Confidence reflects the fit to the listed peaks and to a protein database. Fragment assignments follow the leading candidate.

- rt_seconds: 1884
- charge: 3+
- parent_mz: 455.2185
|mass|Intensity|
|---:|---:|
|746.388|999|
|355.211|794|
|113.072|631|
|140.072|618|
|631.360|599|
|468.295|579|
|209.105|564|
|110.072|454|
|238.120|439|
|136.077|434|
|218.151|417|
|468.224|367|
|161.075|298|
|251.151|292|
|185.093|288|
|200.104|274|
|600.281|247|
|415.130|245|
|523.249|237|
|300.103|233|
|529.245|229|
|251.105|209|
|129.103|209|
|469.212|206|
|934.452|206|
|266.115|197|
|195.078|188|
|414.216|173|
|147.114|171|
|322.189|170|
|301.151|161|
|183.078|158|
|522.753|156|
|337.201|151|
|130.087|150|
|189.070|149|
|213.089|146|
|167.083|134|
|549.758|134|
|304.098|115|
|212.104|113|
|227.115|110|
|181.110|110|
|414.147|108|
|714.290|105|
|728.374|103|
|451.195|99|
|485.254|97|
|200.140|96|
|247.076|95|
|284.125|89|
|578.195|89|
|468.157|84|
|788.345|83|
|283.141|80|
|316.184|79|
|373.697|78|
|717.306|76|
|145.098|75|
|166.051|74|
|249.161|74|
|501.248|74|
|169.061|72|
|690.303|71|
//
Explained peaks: 147.114 y1 +K, 218.151 y2 +A, 355.211 y3 +H, 468.295 y4 +L, 631.360 y5 +Y, 316.184 y5++, 746.388 y6 +D, 373.697 y6++, 934.452 y8 +GM, 301.151 b3 +QTA, 129.103 y1-H2O, 130.087 y1-NH3, 200.140 y2-H2O, 337.201 y3-H2O, 728.374 y6-H2O, 523.249 y9-H2O++, 212.104 b2-H2O, 213.089 b2-NH3, 283.141 b3-H2O, 284.125 b3-NH3, 469.212 b5-H2O, 161.075 internal-GM-CO, 181.110 internal-HA-CO, 189.070 internal-GM, 209.105 internal-HA, 247.076 internal-MD, 251.151 internal-LH, 304.098 internal-GMD, 322.189 internal-LHA, 414.216 internal-YLH, 485.254 internal-YLHA, 529.245 internal-DYLH, 110.072 imm(H), 136.077 imm(Y)
Peptide: QTAQ(deam)GMDYLHAK
Certainty: 0.65
Not ruled out: QTAQGMDYLHAK as its M+1 isotope 0.35
Measured neutral mass: 1362.634 Da

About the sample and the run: In terms of species, the sample is from Homo sapiens. Proteins were proteolysed with trypsin. Ions fragmented via HCD.